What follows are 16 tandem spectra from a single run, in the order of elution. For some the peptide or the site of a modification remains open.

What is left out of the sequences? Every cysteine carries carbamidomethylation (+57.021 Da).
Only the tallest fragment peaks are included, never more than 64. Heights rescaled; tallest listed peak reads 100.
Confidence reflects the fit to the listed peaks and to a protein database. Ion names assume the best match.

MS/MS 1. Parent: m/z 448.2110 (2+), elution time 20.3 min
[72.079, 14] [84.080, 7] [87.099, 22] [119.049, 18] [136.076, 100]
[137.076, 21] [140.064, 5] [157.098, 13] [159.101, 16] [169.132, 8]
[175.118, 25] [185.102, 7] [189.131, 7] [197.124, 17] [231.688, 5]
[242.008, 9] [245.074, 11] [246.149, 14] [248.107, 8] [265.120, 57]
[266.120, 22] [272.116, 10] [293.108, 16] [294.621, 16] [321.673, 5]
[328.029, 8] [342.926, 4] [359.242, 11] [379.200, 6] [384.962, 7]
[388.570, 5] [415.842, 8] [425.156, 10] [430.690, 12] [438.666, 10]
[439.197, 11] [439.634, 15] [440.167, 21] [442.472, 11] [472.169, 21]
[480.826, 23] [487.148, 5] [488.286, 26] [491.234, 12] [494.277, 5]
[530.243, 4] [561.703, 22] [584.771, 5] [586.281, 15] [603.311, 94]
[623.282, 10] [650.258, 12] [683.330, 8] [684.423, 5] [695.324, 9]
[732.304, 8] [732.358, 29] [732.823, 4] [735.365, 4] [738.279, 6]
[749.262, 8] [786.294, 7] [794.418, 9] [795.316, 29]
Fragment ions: no ion series assigned
Assignment: unidentified
Neutral mass: 894.407 Da

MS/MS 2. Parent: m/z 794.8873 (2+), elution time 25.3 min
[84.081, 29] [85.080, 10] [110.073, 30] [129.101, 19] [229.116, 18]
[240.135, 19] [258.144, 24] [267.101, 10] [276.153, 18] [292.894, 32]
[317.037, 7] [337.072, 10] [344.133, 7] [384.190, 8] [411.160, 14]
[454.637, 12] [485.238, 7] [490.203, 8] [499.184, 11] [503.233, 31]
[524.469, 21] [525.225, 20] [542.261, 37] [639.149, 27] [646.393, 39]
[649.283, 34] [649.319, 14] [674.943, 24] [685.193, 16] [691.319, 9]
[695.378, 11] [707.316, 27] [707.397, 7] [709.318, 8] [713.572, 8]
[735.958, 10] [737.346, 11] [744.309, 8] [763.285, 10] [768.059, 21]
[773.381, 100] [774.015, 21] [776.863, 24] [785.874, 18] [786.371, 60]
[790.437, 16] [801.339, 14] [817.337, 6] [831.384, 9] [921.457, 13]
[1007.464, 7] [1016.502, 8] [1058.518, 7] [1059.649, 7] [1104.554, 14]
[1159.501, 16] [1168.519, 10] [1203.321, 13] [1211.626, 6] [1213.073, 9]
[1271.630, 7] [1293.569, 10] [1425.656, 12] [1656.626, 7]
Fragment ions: 276.153 is y2; 790.437 is y6; 921.457 is y7; 1058.518 is y8; 129.101 is y1-H2O; 258.144 is y2-H2O; 384.190 is b4-H2O; 1425.656 is b12-NH3; 785.874 is precursor-H2O++; 786.371 is precursor-NH3++; 84.081 is K-NH3 immonium; 110.073 is H immonium
Assignment: VTNSEHMTELK(carb)EK
Confidence: speculative, 35%
Lower-ranked matches: none in contention
Neutral mass: 1587.760 Da

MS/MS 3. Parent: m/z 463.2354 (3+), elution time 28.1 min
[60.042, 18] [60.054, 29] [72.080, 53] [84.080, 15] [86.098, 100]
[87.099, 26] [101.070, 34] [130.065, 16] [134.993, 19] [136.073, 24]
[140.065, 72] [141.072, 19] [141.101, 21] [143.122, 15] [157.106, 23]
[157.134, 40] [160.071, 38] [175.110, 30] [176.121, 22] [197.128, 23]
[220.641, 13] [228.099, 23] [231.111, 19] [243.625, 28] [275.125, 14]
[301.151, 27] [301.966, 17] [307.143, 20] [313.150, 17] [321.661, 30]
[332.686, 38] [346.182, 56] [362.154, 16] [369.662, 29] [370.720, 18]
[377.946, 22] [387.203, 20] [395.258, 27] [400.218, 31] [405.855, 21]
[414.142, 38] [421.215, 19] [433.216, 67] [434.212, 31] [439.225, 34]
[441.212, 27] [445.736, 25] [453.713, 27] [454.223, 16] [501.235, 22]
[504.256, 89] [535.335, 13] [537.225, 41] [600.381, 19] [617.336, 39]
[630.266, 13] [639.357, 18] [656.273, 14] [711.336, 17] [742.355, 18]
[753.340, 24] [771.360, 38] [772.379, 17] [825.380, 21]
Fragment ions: 346.182 is y4; 433.216 is y5; 504.256 is y6; 617.336 is y7; 301.151 is b2; 771.360 is b7; 243.625 is y6-H2O++; 439.225 is b4-H2O; 313.150 is b6-H2O++; 753.340 is b7-H2O; 434.212 is b8-NH3++; 400.218 is QIAS internal; 72.080 is V immonium; 86.098 is L/I immonium; 101.070 is Q immonium
Assignment: EK(carb)GVDAQIASGGGR
Confidence: speculative, 35%
Lower-ranked matches: none in contention
Neutral mass: 1386.684 Da

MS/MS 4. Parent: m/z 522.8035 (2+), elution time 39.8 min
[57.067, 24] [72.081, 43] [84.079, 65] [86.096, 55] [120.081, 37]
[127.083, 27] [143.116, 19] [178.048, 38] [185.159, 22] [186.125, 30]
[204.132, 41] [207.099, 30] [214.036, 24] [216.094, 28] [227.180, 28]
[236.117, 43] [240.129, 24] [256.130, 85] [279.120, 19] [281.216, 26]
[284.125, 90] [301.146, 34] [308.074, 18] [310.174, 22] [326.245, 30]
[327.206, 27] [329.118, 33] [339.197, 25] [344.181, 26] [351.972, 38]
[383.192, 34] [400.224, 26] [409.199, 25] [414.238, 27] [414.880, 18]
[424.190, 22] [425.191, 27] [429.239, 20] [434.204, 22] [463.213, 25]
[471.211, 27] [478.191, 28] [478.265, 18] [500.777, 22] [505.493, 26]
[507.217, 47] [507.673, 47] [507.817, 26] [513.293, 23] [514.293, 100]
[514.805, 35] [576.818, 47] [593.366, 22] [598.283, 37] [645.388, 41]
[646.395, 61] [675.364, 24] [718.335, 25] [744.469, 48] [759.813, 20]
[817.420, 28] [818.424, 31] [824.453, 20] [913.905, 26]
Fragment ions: no ion series assigned
Assignment: unknown
Neutral mass: 1043.592 Da

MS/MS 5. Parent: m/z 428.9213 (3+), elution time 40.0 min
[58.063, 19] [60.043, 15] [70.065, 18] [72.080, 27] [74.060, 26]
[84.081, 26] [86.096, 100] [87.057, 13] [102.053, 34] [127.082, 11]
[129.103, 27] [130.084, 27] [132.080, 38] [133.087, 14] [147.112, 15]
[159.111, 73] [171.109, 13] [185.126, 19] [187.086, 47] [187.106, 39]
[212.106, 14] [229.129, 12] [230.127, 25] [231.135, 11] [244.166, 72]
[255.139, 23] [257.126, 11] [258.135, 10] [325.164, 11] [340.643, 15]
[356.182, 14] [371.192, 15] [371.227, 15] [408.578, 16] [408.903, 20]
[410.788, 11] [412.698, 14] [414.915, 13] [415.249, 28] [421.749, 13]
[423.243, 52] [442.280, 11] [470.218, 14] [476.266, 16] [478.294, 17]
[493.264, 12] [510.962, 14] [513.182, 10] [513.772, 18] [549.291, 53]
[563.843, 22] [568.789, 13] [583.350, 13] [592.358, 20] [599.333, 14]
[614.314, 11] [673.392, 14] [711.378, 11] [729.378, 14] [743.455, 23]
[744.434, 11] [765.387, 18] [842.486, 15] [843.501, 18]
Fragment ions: 147.112 is y1; 74.060 is y1++; 842.486 is y7; 421.749 is y7++; 478.294 is y8++; 563.843 is y9++; 592.358 is y10++; 129.103 is y1-H2O; 130.084 is y1-NH3; 583.350 is y10-H2O++; 423.243 is precursor-NH3+++; 371.227 is KEI internal; 70.065 is P immonium; 84.081 is K-NH3 immonium; 86.096 is L/I immonium; 102.053 is E immonium
Assignment: TGK(carb)IPDKEILK
Confidence: tentative, 40%
Lower-ranked matches: none in contention
Neutral mass: 1283.742 Da

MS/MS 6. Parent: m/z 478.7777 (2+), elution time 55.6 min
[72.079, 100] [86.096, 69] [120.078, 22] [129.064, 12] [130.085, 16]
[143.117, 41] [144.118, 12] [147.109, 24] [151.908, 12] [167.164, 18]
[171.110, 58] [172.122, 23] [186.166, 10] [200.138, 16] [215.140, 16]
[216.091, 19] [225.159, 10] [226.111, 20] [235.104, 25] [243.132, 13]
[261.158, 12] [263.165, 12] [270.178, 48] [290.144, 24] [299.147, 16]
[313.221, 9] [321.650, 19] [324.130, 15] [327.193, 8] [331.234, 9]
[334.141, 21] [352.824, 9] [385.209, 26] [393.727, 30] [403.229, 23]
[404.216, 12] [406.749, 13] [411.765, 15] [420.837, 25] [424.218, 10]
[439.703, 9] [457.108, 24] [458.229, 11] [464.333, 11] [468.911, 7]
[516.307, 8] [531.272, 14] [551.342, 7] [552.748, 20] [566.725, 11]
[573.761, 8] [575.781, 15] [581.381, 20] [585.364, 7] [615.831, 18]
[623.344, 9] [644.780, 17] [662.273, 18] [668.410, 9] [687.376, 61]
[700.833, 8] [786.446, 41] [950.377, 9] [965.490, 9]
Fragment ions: 290.144 is y2; 403.229 is y3; 516.307 is y4; 687.376 is y6; 786.446 is y7; 393.727 is y7++; 171.110 is b2; 270.178 is b3; 385.209 is y7-NH3++; 424.218 is b5-NH3; 143.117 is a2; 72.079 is V immonium; 86.096 is L/I immonium
Assignment: GLVGNIIS(fo)R
Confidence: good, 90%
Lower-ranked matches: none in contention
PTMs: formylation on S8; Formula: C41H73N13O13; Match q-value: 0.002; Neutral mass: 955.541 Da

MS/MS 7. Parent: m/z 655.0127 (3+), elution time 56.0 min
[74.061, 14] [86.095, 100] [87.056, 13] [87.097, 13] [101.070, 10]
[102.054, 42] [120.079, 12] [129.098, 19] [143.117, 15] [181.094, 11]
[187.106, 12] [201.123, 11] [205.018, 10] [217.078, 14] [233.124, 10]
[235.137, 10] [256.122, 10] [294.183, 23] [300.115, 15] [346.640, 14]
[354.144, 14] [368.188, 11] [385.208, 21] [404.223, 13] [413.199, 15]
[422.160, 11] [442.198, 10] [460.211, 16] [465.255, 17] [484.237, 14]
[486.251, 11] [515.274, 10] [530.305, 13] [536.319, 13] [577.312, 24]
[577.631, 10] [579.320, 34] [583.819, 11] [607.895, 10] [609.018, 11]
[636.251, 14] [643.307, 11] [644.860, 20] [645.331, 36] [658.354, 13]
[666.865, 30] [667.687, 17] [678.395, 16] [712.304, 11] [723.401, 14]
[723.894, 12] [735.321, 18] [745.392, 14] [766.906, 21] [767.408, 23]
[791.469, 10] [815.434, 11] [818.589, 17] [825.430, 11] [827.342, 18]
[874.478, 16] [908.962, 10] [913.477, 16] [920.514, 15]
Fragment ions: 74.061 is y1++; 294.183 is y2; 579.320 is y4; 678.395 is y5; 791.469 is y6; 920.514 is y7; 723.401 is y12++; 766.906 is y13++; 217.078 is b2; 643.307 is b12++; 908.962 is b16++; 300.115 is b3-H2O; 413.199 is b4-H2O; 712.304 is b7-NH3; 827.342 is b8-NH3; 102.054 is a1; 86.095 is L/I immonium; 87.056 is N immonium; 120.079 is F immonium; 767.408 is y13++ isotope
Assignment: ESTLSNPDKAEIVNK(carb)FK
Confidence: good, 85%
Lower-ranked matches: none in contention
PTMs: carbamylation on K15; Formula: C85H139N23O30; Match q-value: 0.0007; Neutral mass: 1962.016 Da

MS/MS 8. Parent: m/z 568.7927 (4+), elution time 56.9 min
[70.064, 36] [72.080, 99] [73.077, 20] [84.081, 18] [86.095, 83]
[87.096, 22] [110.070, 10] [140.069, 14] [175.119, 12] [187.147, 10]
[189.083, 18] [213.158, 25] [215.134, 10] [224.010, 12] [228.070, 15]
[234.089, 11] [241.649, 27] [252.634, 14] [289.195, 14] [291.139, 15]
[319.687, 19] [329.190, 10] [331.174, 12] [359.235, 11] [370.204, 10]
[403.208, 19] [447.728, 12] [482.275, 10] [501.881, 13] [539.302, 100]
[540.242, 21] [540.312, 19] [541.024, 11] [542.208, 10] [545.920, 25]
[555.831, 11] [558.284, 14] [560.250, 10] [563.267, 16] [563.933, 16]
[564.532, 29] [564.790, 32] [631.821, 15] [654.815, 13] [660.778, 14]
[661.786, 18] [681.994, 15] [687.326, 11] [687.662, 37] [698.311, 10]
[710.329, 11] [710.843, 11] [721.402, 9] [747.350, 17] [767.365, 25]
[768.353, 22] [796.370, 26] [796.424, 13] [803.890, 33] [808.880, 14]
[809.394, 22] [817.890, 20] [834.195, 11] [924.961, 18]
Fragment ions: 175.119 is y1; 482.275 is y4; 241.649 is y4++; 539.302 is y5; 319.687 is y6++; 370.204 is y7++; 687.326 is y19+++; 213.158 is b2; 721.402 is y7-H2O; 564.532 is precursor-NH3++++; 70.064 is P immonium; 72.080 is V immonium; 86.095 is L/I immonium; 110.070 is H immonium
Assignment: LVSNSQVILPNSENTVGGHLR + a potassium ion in place of a proton (+37.956 Da) (site open)
Confidence: tentative, 40%
Lower-ranked matches: none in contention
Neutral mass: 2271.142 Da

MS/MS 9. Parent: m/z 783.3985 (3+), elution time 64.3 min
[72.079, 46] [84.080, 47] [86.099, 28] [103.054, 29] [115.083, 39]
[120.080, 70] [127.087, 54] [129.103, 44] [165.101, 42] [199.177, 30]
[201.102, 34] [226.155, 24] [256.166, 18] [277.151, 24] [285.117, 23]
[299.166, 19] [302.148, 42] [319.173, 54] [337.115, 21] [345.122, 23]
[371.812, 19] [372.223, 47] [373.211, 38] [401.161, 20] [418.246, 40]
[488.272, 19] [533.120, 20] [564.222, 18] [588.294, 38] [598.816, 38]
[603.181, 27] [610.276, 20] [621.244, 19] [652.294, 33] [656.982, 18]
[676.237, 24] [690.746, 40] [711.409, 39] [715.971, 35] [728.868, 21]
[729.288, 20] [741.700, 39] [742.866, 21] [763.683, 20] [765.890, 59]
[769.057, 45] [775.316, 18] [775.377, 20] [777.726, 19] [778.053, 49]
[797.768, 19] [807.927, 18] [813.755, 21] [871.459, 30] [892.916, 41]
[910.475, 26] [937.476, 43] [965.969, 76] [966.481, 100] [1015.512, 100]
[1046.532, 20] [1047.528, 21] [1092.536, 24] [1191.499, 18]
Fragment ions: 372.223 is y3; 711.409 is y6; 765.890 is y13++; 937.476 is y16++; 965.969 is y17++; 1015.512 is y18++; 319.173 is b2; 418.246 is b3; 129.103 is y1-H2O; 299.166 is y5-NH3++; 302.148 is b2-NH3; 1092.536 is b19-H2O++; 777.726 is precursor-NH3+++; 72.079 is V immonium; 84.080 is K-NH3 immonium; 86.099 is L/I immonium; 120.080 is F immonium
Assignment: FK(carb)VGDEVYGDINEKPLEPQK
Confidence: tentative, 40%
Lower-ranked matches: none in contention
Neutral mass: 2347.174 Da

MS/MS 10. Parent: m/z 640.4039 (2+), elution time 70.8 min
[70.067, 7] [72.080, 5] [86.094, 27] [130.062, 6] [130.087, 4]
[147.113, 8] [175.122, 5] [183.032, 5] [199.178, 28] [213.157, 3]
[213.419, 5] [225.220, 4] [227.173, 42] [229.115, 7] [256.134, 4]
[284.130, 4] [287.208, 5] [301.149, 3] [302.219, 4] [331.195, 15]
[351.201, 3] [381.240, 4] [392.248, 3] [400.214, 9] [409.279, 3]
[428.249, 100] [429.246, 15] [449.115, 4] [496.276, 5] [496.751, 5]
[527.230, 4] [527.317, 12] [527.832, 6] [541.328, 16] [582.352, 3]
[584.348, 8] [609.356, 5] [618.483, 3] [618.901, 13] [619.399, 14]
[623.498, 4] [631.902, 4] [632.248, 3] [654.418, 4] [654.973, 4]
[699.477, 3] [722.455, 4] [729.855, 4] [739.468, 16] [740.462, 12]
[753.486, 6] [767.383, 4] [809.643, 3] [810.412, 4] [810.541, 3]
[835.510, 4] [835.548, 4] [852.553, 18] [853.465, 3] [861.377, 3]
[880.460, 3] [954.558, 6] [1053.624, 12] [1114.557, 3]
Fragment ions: 147.113 is y1; 331.195 is y3; 428.249 is y4; 541.328 is y5; 654.418 is y6; 954.558 is y8; 1053.624 is y9; 527.317 is y9++; 227.173 is b2; 739.468 is b6; 852.553 is b7; 130.087 is y1-NH3; 609.356 is b5-NH3; 199.178 is a2; 213.157 is LV internal; 229.115 is VE internal; 301.149 is EK(carb) internal; 400.214 is VEK(carb) internal; 70.067 is P immonium; 72.080 is V immonium; 86.094 is L/I immonium
Assignment: ILVEK(carb)ILPPSK
Confidence: good, 85%
Lower-ranked matches: none in contention
PTMs: carbamylation on K5; Formula: C60H106N14O16; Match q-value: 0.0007; Neutral mass: 1278.793 Da

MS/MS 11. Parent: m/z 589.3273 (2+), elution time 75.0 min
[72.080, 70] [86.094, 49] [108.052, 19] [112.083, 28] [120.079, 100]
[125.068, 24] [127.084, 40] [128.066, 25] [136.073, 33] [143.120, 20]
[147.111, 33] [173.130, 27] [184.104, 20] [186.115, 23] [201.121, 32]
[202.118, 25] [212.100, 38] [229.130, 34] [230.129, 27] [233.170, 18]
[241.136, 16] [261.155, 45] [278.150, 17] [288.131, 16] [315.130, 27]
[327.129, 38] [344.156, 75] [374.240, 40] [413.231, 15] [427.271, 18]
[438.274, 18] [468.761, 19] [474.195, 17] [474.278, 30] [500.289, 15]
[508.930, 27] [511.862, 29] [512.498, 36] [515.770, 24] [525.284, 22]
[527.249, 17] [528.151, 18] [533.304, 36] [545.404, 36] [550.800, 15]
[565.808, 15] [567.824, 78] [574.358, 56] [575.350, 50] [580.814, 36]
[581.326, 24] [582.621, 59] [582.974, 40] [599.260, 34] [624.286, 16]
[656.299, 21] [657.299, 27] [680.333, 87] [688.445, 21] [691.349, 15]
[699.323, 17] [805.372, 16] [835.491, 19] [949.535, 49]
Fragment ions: 147.111 is y1; 261.155 is y2; 374.240 is y3; 574.358 is y5; 949.535 is y8; 229.130 is b2; 344.156 is b3; 691.349 is b6; 212.100 is b2-NH3; 327.129 is b3-NH3; 474.195 is b4-NH3; 580.814 is precursor-NH3++; 86.094 is L/I immonium; 120.079 is F immonium
Assignment: GK(carb)DFLSIINK
Confidence: good, 85%
Lower-ranked matches: none in contention
PTMs: carbamylation on K2; Formula: C53H88N14O16; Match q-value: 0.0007; Neutral mass: 1176.640 Da

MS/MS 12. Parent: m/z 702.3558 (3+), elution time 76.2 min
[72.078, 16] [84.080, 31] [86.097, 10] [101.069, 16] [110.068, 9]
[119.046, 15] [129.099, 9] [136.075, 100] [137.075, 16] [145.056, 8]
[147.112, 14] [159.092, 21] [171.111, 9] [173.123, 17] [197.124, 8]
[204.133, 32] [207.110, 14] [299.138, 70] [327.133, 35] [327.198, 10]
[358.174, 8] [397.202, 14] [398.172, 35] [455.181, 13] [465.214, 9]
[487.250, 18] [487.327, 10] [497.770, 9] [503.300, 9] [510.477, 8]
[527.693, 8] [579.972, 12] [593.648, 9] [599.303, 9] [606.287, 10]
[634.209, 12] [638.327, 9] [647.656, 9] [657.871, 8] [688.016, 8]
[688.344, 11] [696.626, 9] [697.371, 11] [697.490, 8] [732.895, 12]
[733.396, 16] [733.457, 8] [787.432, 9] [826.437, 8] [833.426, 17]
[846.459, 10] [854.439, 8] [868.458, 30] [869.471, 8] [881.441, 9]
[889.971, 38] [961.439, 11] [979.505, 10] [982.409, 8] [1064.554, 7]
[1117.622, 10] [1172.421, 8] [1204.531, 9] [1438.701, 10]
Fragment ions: 147.112 is y1; 204.133 is y2; 487.250 is y5; 497.770 is y10++; 697.371 is y13++; 732.895 is y14++; 854.439 is y16++; 889.971 is y17++; 327.133 is b2; 398.172 is b3; 881.441 is y17-NH3++; 299.138 is a2; 171.111 is GL internal; 358.174 is ADK(carb) internal; 72.078 is V immonium; 84.080 is K-NH3 immonium; 86.097 is L/I immonium; 110.068 is H immonium; 136.075 is Y immonium; 159.092 is W immonium; 733.396 is y14++ isotope
Assignment: YYAGWADK(carb)IHGLTVPADGK
Confidence: speculative, 35%
Lower-ranked matches: none in contention
Neutral mass: 2104.046 Da

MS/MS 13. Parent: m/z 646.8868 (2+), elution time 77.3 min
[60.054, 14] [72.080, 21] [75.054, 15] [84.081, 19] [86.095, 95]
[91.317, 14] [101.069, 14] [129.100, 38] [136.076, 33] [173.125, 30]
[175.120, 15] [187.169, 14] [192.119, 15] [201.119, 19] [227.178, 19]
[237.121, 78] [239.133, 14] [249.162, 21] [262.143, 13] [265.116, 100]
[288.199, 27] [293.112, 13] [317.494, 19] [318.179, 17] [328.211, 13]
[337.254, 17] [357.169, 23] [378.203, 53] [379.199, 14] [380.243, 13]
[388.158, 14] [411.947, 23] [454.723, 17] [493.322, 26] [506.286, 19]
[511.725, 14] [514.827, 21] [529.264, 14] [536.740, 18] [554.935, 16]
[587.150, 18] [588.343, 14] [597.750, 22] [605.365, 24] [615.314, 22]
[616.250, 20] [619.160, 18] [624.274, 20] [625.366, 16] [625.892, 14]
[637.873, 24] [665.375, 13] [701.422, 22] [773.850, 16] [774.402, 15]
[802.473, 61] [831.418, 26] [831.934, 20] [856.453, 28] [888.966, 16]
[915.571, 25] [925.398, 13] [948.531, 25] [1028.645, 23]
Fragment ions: 175.120 is y1; 288.199 is y2; 588.343 is y4; 701.422 is y5; 802.473 is y6; 915.571 is y7; 1028.645 is y8; 514.827 is y8++; 265.116 is b2; 378.203 is b3; 237.121 is a2; 637.873 is precursor-H2O++; 86.095 is L/I immonium; 136.076 is Y immonium
Assignment: TYLLTLK(carb)EIR
Confidence: good, 85%
Lower-ranked matches: none in contention
PTMs: carbamylation on K7; Formula: C59H101N15O17; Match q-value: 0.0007; Neutral mass: 1291.759 Da

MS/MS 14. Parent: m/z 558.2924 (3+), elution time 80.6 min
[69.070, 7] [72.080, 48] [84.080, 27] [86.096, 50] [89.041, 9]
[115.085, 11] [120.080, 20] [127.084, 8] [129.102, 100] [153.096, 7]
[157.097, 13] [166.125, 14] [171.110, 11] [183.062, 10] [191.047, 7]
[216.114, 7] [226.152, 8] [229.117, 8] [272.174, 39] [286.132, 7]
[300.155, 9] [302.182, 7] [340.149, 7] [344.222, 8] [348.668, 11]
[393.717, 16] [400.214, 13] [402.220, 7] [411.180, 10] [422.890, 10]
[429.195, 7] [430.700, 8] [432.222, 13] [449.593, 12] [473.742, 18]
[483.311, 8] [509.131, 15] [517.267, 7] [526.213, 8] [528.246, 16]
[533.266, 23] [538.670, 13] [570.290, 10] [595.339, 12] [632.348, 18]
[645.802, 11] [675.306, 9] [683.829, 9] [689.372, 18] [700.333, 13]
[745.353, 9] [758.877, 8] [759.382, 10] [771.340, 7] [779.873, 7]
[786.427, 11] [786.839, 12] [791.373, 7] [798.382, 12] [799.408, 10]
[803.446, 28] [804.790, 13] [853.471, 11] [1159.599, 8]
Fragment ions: 432.222 is y4; 533.266 is y5; 402.220 is y7++; 1159.599 is y11; 758.877 is y14++; 157.097 is b2; 286.132 is b3; 771.340 is b8; 226.152 is y2-H2O; 799.408 is y15-H2O++; 129.102 is a2; 429.195 is EDLA internal; 72.080 is V immonium; 84.080 is K-NH3 immonium; 86.096 is L/I immonium; 759.382 is y14++ isotope
Assignment: GVEDLADAVK(carb)VTMGPK
Confidence: speculative, 35%
Lower-ranked matches: none in contention
Neutral mass: 1671.855 Da

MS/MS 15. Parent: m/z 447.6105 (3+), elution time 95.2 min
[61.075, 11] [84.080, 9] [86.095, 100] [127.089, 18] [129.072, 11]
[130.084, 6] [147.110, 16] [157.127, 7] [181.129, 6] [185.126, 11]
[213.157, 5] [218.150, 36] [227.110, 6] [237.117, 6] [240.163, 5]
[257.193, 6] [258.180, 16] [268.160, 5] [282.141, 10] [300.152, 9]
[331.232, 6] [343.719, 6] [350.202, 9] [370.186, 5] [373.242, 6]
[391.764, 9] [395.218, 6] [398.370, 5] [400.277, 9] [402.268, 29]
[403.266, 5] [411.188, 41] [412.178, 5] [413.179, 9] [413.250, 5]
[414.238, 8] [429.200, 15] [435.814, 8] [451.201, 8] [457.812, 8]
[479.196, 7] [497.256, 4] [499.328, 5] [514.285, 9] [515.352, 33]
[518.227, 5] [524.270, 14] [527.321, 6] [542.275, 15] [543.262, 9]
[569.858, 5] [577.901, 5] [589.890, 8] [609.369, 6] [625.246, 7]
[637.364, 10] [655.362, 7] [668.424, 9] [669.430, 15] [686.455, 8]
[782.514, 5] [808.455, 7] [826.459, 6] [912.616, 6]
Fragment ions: 147.110 is y1; 218.150 is y2; 331.232 is y3; 402.268 is y4; 515.352 is y5; 258.180 is y5++; 686.455 is y6; 400.277 is y7++; 912.616 is y8; 300.152 is b3; 429.200 is b4; 542.275 is b5; 655.362 is b6; 826.459 is b7; 130.084 is y1-NH3; 669.430 is y6-NH3; 782.514 is y7-NH3; 391.764 is y7-NH3++; 282.141 is b3-H2O; 411.188 is b4-H2O; 524.270 is b5-H2O; 637.364 is b6-H2O; 808.455 is b7-H2O; 514.285 is a5; 185.126 is IA internal; 84.080 is K-NH3 immonium; 86.095 is L/I immonium
Assignment: EGLELLK(carb)IAIAK
Confidence: good, 90%
Lower-ranked matches: none in contention
PTMs: carbamylation on K7; Formula: C61H109N15O18; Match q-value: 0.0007; Neutral mass: 1339.810 Da

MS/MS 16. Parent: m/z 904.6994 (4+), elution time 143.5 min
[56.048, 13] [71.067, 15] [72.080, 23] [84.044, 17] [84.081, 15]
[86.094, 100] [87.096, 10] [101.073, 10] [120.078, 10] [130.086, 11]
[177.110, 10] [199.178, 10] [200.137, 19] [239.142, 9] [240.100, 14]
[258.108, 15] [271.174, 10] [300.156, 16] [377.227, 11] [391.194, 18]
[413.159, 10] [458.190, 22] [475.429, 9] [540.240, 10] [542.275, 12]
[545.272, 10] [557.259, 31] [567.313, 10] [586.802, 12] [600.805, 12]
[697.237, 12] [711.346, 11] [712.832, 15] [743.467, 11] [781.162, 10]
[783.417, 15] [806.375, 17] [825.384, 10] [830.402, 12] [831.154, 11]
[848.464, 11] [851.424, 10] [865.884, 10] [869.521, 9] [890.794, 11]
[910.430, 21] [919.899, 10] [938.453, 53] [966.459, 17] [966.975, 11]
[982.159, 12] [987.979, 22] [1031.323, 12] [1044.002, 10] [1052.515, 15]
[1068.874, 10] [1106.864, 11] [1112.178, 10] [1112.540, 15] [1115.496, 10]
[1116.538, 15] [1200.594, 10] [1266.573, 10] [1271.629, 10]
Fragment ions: 377.227 is y3; 806.375 is y7; 1115.496 is y10; 938.453 is y18++; 987.979 is y19++; 1116.538 is y21++; 258.108 is b3; 458.190 is b5; 557.259 is b6; 1200.594 is b11; 600.805 is b11++; 1271.629 is b12; 130.086 is y1-NH3; 240.100 is b3-H2O; 300.156 is EAV internal; 72.080 is V immonium; 84.044 is E-H2O immonium; 84.081 is K-NH3 immonium; 86.094 is L/I immonium; 87.096 is L/I immonium isotope
Assignment: AADEAVK(carb)MILDAIEQVGGIYVVTADHGNAEDMVK
Confidence: speculative, 35%
Lower-ranked matches: none in contention
Neutral mass: 3614.768 Da

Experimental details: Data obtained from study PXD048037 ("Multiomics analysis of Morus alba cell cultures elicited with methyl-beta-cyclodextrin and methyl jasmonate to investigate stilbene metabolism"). Taxon: Morus alba. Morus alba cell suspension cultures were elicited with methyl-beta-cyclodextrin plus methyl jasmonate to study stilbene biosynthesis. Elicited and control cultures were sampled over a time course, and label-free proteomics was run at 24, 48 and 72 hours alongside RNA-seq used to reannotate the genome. Conditions of this sample: material: suspension culture cells; extract: total protein, phenol extraction, tryptic digest. Protease used: trypsin. Mass spectrometer: 6550 iFunnel Q-TOF LC/MS. Fragmentation method: CID.